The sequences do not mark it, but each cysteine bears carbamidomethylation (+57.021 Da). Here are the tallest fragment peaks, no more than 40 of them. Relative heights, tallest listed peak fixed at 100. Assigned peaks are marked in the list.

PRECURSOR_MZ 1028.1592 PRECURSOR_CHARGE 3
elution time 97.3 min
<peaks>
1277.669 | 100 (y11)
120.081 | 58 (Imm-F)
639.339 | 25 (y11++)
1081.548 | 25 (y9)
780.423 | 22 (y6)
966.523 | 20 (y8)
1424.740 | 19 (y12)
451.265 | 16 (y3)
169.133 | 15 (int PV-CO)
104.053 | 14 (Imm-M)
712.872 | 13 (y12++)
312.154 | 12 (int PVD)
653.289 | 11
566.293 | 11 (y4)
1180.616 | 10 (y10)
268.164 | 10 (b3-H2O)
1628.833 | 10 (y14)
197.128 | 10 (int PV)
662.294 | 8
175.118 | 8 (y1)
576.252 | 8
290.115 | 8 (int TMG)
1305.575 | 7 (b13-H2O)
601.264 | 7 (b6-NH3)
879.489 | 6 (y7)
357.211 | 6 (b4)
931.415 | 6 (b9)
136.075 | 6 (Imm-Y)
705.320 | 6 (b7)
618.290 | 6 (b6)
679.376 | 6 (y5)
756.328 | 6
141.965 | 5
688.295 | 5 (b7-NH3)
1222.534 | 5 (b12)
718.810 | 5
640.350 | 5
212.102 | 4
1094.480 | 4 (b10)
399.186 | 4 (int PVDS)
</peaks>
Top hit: ATIANM[Oxidation]SPEYGATMGFFPVDSVTLDYLR
ID confidence: 0.99
Modified residues: oxidation on M6; Molecular formula: C138H208N32O44S2; Calculated mass: 3081.4464 Da; Explained intensity: 90%; Backbone bonds with an ion: 18 of 27; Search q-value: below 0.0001; From protein: aconitate hydratase (AXG93_1409s1050, A0A176WHX0); Position in protein: 532-559; Precursor neutral mass: 3081.456 Da; Order not fixed by the main ion series: A1-A4, N5-M6, P8-E9, G11-A12, T13-M14, G15-F16, Y26-L27

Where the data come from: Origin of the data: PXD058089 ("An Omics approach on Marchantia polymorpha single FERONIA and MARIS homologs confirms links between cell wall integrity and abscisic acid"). The sample material stems from Marchantia polymorpha. Sample conditions: run type: fraction series; material: thallus with rhizoids; pooled conditions: Tak-1, Tak-2, Mpfer-1, Mpmri-1; extract: strong cation exchange fractionation; fraction: SCX fraction 8. Digest: trypsin. Acquisition details: instrument Q Exactive Plus, fragmentation HCD.